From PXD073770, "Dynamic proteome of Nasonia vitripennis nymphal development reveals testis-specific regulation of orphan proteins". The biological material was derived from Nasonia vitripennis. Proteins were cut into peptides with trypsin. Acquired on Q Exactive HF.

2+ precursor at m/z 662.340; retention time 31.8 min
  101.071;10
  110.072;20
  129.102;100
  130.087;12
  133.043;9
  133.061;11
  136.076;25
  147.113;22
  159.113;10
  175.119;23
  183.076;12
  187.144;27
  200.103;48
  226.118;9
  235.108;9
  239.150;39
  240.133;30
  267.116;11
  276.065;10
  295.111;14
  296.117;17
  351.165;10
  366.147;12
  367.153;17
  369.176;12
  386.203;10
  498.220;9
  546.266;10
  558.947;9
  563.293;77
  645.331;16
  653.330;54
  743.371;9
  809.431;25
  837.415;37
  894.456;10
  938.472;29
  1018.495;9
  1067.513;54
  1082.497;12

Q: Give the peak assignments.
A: 175.119 y_1 | 563.293 y_4 | 809.431 y_6 | 938.472 y_7 | 1067.513 y_8 | 386.203 b_3 | 546.266 y_4-17 | 645.331 y_5-17 | 239.150 b_2-18 | 240.133 b_2-17 | 369.176 b_3-17 | 498.220 b_4-17 | 743.371 b_6-18 | 101.071 a_1 | 653.330 precursor-18^2 | 226.118 internal-PQ | 136.076 Y immonium

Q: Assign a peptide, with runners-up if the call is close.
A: QKEEFVPQYR, probability 0.99

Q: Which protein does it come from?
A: Cysteine--tRNA ligase, cytoplasmic (100117013, A0A7M7G7S0), residues 29 to 38.

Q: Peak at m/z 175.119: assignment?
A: The peak at m/z 175.119 is the ion y_1, which here means the last residue (R), charge 1+.